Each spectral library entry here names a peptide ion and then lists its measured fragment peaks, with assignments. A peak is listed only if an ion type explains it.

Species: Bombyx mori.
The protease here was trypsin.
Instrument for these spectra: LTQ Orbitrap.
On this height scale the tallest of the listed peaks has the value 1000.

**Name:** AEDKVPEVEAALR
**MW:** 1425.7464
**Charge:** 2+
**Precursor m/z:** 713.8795
# m/z (Th),Abundance,Ion
244.128,20,internal-DK
343.196,32,internal-DKV
426.197,18,b4-H2O
430.275,12,y4
515.282,16,a5
525.265,118,b5-H2O
543.276,346,b5
556.326,20,y10++
559.318,13,y5
613.839,111,y11++
884.481,1000,y8
983.549,129,y9
997.486,11,b9
$$$$
Probability correct: 0.99